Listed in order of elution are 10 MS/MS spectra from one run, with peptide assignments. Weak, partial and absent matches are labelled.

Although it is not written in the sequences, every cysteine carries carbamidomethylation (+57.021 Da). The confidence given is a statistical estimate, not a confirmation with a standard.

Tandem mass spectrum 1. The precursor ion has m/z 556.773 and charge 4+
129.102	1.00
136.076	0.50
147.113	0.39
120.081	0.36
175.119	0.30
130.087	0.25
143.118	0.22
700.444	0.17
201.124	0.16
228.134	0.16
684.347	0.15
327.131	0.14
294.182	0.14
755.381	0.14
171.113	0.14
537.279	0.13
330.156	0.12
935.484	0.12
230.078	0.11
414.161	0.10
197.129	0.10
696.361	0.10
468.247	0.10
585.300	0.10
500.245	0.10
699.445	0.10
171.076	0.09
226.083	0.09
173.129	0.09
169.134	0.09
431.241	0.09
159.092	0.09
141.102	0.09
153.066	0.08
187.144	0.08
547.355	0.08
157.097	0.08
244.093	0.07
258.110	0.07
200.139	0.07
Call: INSPNDANDLGIGM(+15.99)VHQHFK at M+1 (0.90)
PTMs: oxidation on M14; Explained intensity: 49%
Annotation: {"147.113": "y1", "294.182": "y2", "431.241": "y3", "696.361": "y5", "500.245": "y8(2+)", "585.300": "y10(2+)", "228.134": "b2", "129.102": "y1-H2O", "130.087": "y1-NH3", "935.484": "y8-CH4SO", "468.247": "y8-CH4SO(2+)", "200.139": "a2", "327.131": "internal-PND", "414.161": "internal-SPND", "120.081": "F immonium"}

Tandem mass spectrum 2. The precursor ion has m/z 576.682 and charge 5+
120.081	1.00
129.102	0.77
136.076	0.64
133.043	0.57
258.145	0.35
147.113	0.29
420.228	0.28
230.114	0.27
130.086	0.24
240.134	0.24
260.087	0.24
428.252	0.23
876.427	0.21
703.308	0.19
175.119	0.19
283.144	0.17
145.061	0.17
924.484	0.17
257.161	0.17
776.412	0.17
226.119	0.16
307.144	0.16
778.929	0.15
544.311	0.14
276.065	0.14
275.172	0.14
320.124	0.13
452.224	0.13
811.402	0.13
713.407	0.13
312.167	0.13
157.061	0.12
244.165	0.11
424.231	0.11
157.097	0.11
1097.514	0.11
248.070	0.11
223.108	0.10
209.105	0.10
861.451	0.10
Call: KEGICDSCSGDLMIRPDDKIEAIQK at M+1 (0.90)
PTMs: only the fixed ones; Explained intensity: 41%
Annotation: {"147.113": "y1", "275.172": "y2", "713.407": "y12(2+)", "778.929": "y13(2+)", "258.145": "b2", "428.252": "b4", "703.308": "b6", "129.102": "y1-H2O", "130.086": "y1-NH3", "257.161": "y2-H2O", "240.134": "b2-H2O", "260.087": "internal-SGD", "133.043": "C(cam) immonium"}

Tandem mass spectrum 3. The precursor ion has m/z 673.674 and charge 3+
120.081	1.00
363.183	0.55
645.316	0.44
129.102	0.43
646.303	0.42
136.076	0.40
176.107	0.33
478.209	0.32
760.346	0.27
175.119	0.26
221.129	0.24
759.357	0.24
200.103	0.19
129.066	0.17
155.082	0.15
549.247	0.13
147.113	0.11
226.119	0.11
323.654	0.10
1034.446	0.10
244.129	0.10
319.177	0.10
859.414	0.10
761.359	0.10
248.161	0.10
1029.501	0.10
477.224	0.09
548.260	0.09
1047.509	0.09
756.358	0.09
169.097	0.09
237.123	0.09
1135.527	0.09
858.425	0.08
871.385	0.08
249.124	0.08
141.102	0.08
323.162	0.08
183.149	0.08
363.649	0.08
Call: AGAFGIDKEGTLVNPAN(+0.98)GMR (0.95)
PTMs: deamidation on N17; Explained intensity: 51%
Annotation: {"175.119": "y1", "363.183": "y3", "478.209": "y4", "549.247": "y5", "646.303": "y6", "323.654": "y6(2+)", "760.346": "y7", "859.414": "y8", "129.066": "b2", "200.103": "b3", "1047.509": "b11", "1029.501": "b11-H2O", "141.102": "internal-PA-CO", "169.097": "internal-PA", "244.129": "internal-DK", "120.081": "F immonium"}

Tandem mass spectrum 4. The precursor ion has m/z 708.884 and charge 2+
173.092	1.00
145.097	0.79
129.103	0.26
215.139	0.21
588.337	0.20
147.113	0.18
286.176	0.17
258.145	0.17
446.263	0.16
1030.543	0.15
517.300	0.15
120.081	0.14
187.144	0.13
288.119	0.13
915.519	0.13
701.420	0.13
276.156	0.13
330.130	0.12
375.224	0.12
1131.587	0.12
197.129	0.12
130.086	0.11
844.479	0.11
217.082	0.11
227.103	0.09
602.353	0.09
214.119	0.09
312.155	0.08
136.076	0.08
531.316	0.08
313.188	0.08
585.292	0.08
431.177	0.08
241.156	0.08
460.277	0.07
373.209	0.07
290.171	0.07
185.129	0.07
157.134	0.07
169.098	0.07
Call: TALTDAE(+14.02)IAAAVEK (0.90)
PTMs: methylation on E7; Explained intensity: 84%
Annotation: {"147.113": "y1", "276.156": "y2", "375.224": "y3", "446.263": "y4", "517.300": "y5", "588.337": "y6", "701.420": "y7", "844.479": "y8", "915.519": "y9", "1030.543": "y10", "1131.587": "y11", "173.092": "b2", "286.176": "b3", "129.103": "y1-H2O", "130.086": "y1-NH3", "258.145": "y2-H2O", "145.097": "a2", "157.134": "internal-AL-CO", "185.129": "internal-AL", "187.144": "internal-LT-CO", "197.129": "internal-LT-H2O", "214.119": "internal-AAA", "215.139": "internal-LT", "217.082": "internal-TD", "288.119": "internal-TDA", "313.188": "internal-AAAV", "330.130": "internal-DAE(+14.02)", "431.177": "internal-TDAE(+14.02)"}

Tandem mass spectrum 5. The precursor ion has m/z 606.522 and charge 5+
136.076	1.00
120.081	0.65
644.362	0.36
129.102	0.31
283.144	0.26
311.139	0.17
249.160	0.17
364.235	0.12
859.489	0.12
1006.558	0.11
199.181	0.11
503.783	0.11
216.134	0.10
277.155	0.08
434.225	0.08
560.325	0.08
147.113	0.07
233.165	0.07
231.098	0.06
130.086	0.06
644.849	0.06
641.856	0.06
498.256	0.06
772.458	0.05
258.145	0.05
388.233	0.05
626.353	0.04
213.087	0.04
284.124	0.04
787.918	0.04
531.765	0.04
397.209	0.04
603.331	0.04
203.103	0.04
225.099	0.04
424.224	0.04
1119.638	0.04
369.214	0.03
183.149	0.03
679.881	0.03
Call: IIHSKPGELTETEYFYLFSKPLSAEK at M+1 (0.90)
PTMs: none; Explained intensity: 96%
Annotation: {"147.113": "y1", "434.225": "y4", "644.362": "y6", "772.458": "y7", "859.489": "y8", "1006.558": "y9", "503.783": "y9(2+)", "1119.638": "y10", "560.325": "y10(2+)", "641.856": "y11(2+)", "364.235": "b3", "603.331": "b11(2+)", "129.102": "y1-H2O", "130.086": "y1-NH3", "258.145": "y2-H2O", "626.353": "y6-H2O", "787.918": "y13-H2O(2+)", "644.849": "b12-H2O(2+)", "199.181": "a2", "203.103": "internal-TE-CO", "213.087": "internal-TE-H2O", "216.134": "internal-SK", "225.099": "internal-HS", "231.098": "internal-TE", "249.160": "internal-YL-CO", "277.155": "internal-YL", "283.144": "internal-YF-CO", "284.124": "internal-PGE", "311.139": "internal-YF", "369.214": "internal-PLSA", "397.209": "internal-PGEL", "424.224": "internal-FYL", "498.256": "internal-PGELT", "120.081": "F immonium", "136.076": "Y immonium"}

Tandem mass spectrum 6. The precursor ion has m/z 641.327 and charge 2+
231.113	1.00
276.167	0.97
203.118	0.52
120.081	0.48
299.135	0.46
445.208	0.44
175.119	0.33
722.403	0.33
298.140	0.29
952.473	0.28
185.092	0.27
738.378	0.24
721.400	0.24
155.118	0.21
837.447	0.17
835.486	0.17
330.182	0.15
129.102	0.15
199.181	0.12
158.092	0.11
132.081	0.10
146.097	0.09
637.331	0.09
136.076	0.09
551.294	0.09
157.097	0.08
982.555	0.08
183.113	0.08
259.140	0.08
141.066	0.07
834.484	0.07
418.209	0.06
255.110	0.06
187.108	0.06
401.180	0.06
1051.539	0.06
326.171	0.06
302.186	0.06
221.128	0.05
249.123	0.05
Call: (+26.02)-FGVDVTFVDTR (0.90)
PTMs: an acetaldehyde adduct on the N-terminus; Explained intensity: 65%
Annotation: {"175.119": "y1", "276.167": "y2", "637.331": "y5", "738.378": "y6", "837.447": "y7", "952.473": "y8", "1051.539": "y9", "231.113": "b2", "330.182": "b3", "445.208": "b4", "158.092": "y1-NH3", "259.140": "y2-NH3", "146.097": "a1", "203.118": "a2", "302.186": "a3", "129.102": "internal-GV-CO", "157.097": "internal-GV", "221.128": "internal-TF-CO", "249.123": "internal-TF", "120.081": "F immonium"}

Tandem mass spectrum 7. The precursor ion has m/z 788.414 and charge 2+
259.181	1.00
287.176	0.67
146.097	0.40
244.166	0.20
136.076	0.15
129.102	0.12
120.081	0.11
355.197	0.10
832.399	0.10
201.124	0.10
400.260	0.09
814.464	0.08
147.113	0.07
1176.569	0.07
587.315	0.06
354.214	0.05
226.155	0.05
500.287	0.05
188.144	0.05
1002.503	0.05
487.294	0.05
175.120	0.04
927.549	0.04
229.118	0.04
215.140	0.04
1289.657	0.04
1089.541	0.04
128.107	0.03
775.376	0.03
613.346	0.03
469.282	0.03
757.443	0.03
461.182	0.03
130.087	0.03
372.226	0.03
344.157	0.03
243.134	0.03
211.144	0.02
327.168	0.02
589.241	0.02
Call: (+26.02)-LFISSGLGGMSGAQPK (0.85)
PTMs: an acetaldehyde adduct on the N-terminus; Explained intensity: 74%
Annotation: {"147.113": "y1", "244.166": "y2", "372.226": "y3", "500.287": "y5", "587.315": "y6", "775.376": "y8", "832.399": "y9", "1002.503": "y11", "1089.541": "y12", "1176.569": "y13", "1289.657": "y14", "287.176": "b2", "400.260": "b3", "487.294": "b4", "129.102": "y1-H2O", "130.087": "y1-NH3", "226.155": "y2-H2O", "354.214": "y3-H2O", "355.197": "y3-NH3", "469.282": "b4-H2O", "259.181": "a2", "201.124": "internal-IS", "344.157": "internal-SGAQ", "120.081": "F immonium"}

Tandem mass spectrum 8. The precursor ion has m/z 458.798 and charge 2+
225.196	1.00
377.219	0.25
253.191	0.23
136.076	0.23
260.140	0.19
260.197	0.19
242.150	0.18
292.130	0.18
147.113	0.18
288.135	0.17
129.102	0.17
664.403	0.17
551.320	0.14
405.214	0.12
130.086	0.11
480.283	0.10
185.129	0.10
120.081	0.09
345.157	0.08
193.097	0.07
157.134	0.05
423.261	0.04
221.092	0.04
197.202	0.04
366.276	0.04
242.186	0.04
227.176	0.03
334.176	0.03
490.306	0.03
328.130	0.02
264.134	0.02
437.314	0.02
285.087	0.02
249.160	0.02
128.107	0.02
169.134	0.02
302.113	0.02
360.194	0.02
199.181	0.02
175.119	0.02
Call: (+26.02)-LIIAGYLK (0.85)
PTMs: an acetaldehyde adduct on the N-terminus; Explained intensity: 77%
Annotation: {"147.113": "y1", "260.197": "y2", "423.261": "y3", "480.283": "y4", "551.320": "y5", "664.403": "y6", "253.191": "b2", "366.276": "b3", "437.314": "b4", "129.102": "y1-H2O", "130.086": "y1-NH3", "242.186": "y2-H2O", "225.196": "a2", "157.134": "internal-IA-CO", "185.129": "internal-IA", "193.097": "internal-GY-CO", "199.181": "internal-II-CO", "221.092": "internal-GY", "227.176": "internal-II", "242.150": "internal-IAG", "292.130": "internal-AGY", "334.176": "internal-GYL", "405.214": "internal-IAGY", "136.076": "Y immonium"}

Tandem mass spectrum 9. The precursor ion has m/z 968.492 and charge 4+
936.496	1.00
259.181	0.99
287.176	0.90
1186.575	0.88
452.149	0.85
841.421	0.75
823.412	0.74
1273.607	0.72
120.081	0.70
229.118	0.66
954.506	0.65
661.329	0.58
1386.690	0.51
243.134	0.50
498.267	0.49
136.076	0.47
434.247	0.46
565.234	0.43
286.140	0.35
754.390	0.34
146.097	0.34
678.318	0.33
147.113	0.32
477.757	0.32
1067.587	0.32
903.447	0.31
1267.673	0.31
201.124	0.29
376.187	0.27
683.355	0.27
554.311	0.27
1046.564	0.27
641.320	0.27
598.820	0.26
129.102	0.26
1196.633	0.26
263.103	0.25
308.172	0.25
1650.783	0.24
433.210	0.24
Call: IGHFVEASILEAIGIDFIDESEVLSPADE(+14.02)VYHVDK (0.35)
Annotation: {"147.113": "y1", "498.267": "y4", "661.329": "y5", "1186.575": "y10", "1273.607": "y11", "1386.690": "y12", "308.172": "b3", "554.311": "b5", "683.355": "b6", "754.390": "b7", "841.421": "b8", "954.506": "b9", "477.757": "b9(2+)", "1067.587": "b10", "1196.633": "b11", "598.820": "b11(2+)", "1267.673": "b12", "129.102": "y1-H2O", "823.412": "b8-H2O", "936.496": "b9-H2O", "201.124": "internal-SI", "229.118": "internal-VE", "243.134": "internal-LE", "263.103": "internal-DF", "286.140": "internal-GID", "376.187": "internal-FVE", "433.210": "internal-GIDF", "120.081": "F immonium", "136.076": "Y immonium"}

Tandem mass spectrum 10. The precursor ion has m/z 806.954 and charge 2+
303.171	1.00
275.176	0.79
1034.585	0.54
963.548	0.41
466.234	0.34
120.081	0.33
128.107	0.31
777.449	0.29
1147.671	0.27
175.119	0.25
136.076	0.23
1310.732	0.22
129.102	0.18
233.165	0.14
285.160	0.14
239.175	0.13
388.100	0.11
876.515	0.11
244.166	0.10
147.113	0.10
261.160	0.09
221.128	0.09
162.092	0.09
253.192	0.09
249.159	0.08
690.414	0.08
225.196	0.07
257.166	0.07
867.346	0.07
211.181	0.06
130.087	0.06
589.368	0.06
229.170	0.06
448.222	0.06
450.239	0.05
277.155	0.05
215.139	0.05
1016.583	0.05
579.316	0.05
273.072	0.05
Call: (+42.01)-LFYLASVSTSILTR (0.70)
Annotation: {"175.119": "y1", "589.368": "y5", "690.414": "y6", "777.449": "y7", "876.515": "y8", "963.548": "y9", "1034.585": "y10", "1147.671": "y11", "1310.732": "y12", "303.171": "b2", "466.234": "b3", "579.316": "b4", "1016.583": "y10-H2O", "285.160": "b2-H2O", "448.222": "b3-H2O", "128.107": "a1", "275.176": "a2", "215.139": "internal-LT", "249.159": "internal-YL-CO", "277.155": "internal-YL", "120.081": "F immonium", "136.076": "Y immonium"}

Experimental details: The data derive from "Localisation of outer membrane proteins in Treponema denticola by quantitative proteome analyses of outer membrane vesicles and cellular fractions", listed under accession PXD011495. The sample was taken from Treponema denticola ATCC 35405. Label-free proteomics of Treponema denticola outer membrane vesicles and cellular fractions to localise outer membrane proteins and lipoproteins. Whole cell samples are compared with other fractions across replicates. Conditions of this sample: strain: ATCC 35405. Digest: trypsin. Tandem mass spectra were obtained on Q Exactive by means of HCD fragmentation.